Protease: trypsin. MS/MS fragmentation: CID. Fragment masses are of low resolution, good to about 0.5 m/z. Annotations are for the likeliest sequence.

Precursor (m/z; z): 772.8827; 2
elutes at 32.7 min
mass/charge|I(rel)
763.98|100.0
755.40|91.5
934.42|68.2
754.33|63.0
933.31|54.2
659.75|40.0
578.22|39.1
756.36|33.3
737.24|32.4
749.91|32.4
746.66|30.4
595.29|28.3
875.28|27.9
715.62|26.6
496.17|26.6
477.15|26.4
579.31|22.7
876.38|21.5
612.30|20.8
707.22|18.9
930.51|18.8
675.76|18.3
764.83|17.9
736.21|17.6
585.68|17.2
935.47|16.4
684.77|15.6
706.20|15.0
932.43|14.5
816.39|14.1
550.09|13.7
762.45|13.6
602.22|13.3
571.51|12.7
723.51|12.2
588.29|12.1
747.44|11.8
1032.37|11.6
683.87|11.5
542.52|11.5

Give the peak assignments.
477.15 [y4]; 496.17 [b6-NH3]; 578.22 [y5]; 595.29 [b7-NH3]; 602.22 [y12^2]; 612.30 [b7]; 659.75 [y14^2]; 723.51 [y15^2]; 762.45 [y7]; 763.98 [parent-H2O^2]; 876.38 [y8]; 933.31 [y9]; 1032.37 [y10]

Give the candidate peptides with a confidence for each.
{"VQGGGNVGNALTC[Carbamidomethyl]AAR": "secure, 99%"}